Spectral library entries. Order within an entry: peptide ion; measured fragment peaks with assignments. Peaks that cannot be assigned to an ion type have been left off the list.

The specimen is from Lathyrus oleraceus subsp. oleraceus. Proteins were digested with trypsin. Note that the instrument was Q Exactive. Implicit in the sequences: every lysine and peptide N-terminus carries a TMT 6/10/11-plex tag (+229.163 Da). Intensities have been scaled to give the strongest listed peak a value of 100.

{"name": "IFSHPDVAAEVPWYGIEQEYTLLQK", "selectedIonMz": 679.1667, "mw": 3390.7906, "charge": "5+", "data": [[110.071, 5, "Imm-H"], [120.081, 12, "Imm-F"], [136.076, 32, "Imm-Y"], [143.118, 4, "VA-CO internal"], [159.092, 3, "Imm-W"], [171.113, 3, "VA internal"], [187.144, 3, "TL-CO internal"], [213.087, 6, "PD internal"], [215.138, 4, "TL internal"], [230.170, 18, "tag ion"], [240.098, 10, "EQ-H2O internal"], [243.134, 4, "IE internal"], [256.144, 13, "PW-CO internal"], [258.108, 6, "EQ internal"], [284.139, 16, "PW internal"], [312.155, 5, "PDV internal"], [343.254, 4, "b1"], [376.276, 42, "y1"], [383.192, 3, "PDVA internal"], [447.202, 2, "PWY internal"], [486.326, 3, "y2-H2O"], [487.308, 13, "y2-NH3"], [490.322, 4, "b2"], [504.225, 6, "PWYG internal"], [504.334, 44, "y2"], [577.355, 11, "b3"], [583.272, 3, "PDVAAE internal"], [617.418, 29, "y3"], [639.838, 2, "b10-H2O++"], [686.418, 12, "a4"], [696.404, 5, "b4-H2O"], [714.414, 36, "b4"], [730.503, 9, "y4"], [831.555, 6, "y5"], [926.494, 81, "b6"], [994.614, 4, "y6"], [997.567, 23, "a7"], [1025.561, 48, "b7"], [1068.603, 3, "a8"], [1096.599, 73, "b8"], [1167.636, 51, "b9"], [1268.682, 14, "a10"], [1296.689, 100, "b10"], [1377.734, 3, "b11-H2O"], [1395.750, 38, "b11"]]}
Confidence in the match: 0.99

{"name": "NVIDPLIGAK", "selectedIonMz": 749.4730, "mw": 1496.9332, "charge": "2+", "data": [[183.149, 6, "PL-CO internal"], [211.144, 8, "PL internal"], [230.170, 100, "tag ion"], [316.217, 16, "a1"], [326.171, 6, "IDP internal"], [344.213, 81, "b1"], [376.275, 31, "y1"], [415.286, 41, "a2"], [443.281, 53, "b2"], [447.313, 12, "y2"], [504.334, 44, "y3"], [528.371, 5, "a3"], [556.365, 26, "b3"], [599.408, 5, "y4-H2O"], [617.418, 20, "y4"], [654.366, 5, "b4-NH3"], [671.391, 86, "b4"], [730.502, 7, "y5"], [768.445, 5, "b5"], [827.555, 71, "y6"], [853.533, 9, "a6"], [881.531, 12, "b6"], [942.582, 9, "y7"], [1055.664, 5, "y8"], [1497.942, 24, "p"]]}
Confidence in the match: 0.99

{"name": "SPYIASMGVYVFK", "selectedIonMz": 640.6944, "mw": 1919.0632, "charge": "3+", "data": [[120.081, 11, "Imm-F"], [136.076, 48, "Imm-Y"], [189.069, 3, "MG internal"], [191.085, 3, "SM-CO internal"], [219.080, 6, "SM internal"], [230.170, 43, "tag ion"], [235.144, 19, "VY-CO internal"], [261.123, 4, "PY internal"], [263.139, 4, "VY internal"], [276.102, 7, "SMG internal"], [317.202, 23, "b1"], [374.208, 3, "PYI internal"], [376.276, 45, "y1"], [414.255, 2, "b2"], [523.344, 100, "y2"], [549.324, 17, "a3"], [577.318, 75, "b3"], [622.412, 38, "y3"], [662.408, 21, "a4"], [690.402, 74, "b4"], [733.444, 2, "a5"], [761.439, 68, "b5"], [785.476, 30, "y4"], [820.476, 7, "a6"], [830.460, 52, "b6-H2O"], [848.471, 54, "b6"], [884.545, 2, "y5"], [941.567, 5, "y6"], [951.518, 3, "a7"], [961.504, 5, "b7-H2O"], [979.514, 9, "b7"], [1036.534, 40, "b8"], [1107.605, 2, "a9"], [1135.602, 6, "b9"]]}
Confidence in the match: 0.99

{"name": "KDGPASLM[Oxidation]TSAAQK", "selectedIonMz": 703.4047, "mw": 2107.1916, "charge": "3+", "data": [[230.170, 62, "tag ion"], [294.217, 4, "b1++"], [376.275, 41, "y1"], [487.307, 12, "y2-NH3"], [504.334, 34, "y2"], [558.345, 5, "y3-NH3"], [575.370, 41, "y3"], [587.428, 8, "b1"], [637.865, 6, "b8++"], [646.408, 25, "y4"], [674.459, 19, "a2"], [733.440, 36, "y5"], [759.479, 34, "b3"], [828.534, 6, "a4"], [834.487, 20, "y6"], [856.528, 19, "b4"], [917.525, 22, "y7-CH4SO"], [927.567, 54, "b5"], [986.599, 58, "a6"], [996.587, 51, "b6-H2O"], [1014.602, 100, "b6"], [1099.685, 55, "a7"], [1109.670, 12, "b7-H2O"], [1127.688, 49, "b7"], [1210.718, 33, "b8-CH4SO"], [1311.767, 12, "b9-CH4SO"]]}
Confidence in the match: 0.99